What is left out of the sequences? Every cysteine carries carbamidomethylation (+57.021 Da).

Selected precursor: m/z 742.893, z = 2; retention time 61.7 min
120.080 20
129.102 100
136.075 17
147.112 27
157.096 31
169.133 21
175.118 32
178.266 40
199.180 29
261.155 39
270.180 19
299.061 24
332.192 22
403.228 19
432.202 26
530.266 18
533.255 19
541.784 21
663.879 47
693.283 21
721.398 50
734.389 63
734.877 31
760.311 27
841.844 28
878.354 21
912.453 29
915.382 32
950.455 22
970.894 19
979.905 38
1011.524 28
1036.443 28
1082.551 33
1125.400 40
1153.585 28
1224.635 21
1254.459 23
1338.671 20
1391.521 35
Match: (carb)-DLDRIAGQVAAANK [40%]
Precursor neutral mass: 1483.771 Da
Labelled peaks: 129.102 y1-H2O | 147.112 y1 | 261.155 y2 | 332.192 y3 | 403.228 y4 | 541.784 b10(2+) | 663.879 y13(2+) | 734.389 p-NH3(2+) | 912.453 b8 | 1011.524 b9 | 1082.551 b10 | 1153.585 b11 | 1224.635 b12 | 1338.671 b13

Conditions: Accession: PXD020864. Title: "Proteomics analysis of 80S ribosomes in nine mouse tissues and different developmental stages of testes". In terms of species, the sample is from Mus musculus. The digest was prepared with trypsin. The measurements used Orbitrap Fusion Lumos as the mass spectrometer and HCD for fragmentation.